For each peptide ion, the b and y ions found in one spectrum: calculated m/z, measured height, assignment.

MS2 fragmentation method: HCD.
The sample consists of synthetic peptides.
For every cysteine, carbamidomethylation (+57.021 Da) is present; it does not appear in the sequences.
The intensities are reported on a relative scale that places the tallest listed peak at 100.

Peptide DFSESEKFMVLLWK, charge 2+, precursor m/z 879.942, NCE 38
147.113	47	y(1)
263.103	56	b(2)
333.192	100	y(2)
350.135	16	b(3)
446.276	25	y(3)
479.177	8	b(4)
559.360	21	y(4)
566.209	6	b(5)
658.429	8	y(5)
695.252	8	b(6)
789.469	9	y(6)
823.347	9	b(7)
936.538	12	y(7)
970.415	37	b(8)
1064.633	7	y(8)
1101.456	27	b(9)
1193.675	3	y(9)
1200.524	18	b(10)
1280.707	7	y(10)
1313.608	7	b(11)
1426.692	3	b(12)
1496.782	3	y(12)

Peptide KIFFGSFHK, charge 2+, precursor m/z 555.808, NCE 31
147.113	12	y(1)
242.186	13	b(2)
284.172	26	y(2)
361.685	1	y(6)++
389.255	6	b(3)
431.240	6	y(3)
435.219	3	y(7)++
482.756	3	b(8)++
491.761	6	y(8)++
518.272	4	y(4)
536.323	2	b(4)
575.294	22	y(5)
593.345	1	b(5)
680.377	2	b(6)
722.362	30	y(6)
827.445	7	b(7)
869.430	100	y(7)
964.504	10	b(8)
982.515	36	y(8)

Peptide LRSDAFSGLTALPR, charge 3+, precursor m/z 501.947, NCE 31
175.119	11	y(1)
272.172	20	y(2)
279.174	8	y(5)++
345.682	2	b(6)++
385.256	35	y(3)
389.198	5	b(7)++
417.709	4	b(8)++
456.293	64	y(4)
472.251	9	b(4)
474.251	2	b(9)++
524.775	10	b(10)++
543.289	33	b(5)
557.341	100	y(5)
574.309	1	y(11)++
670.425	8	y(6)
690.357	27	b(6)
727.446	16	y(7)
777.389	12	b(7)
814.478	11	y(8)
834.410	65	b(8)
947.495	15	b(9)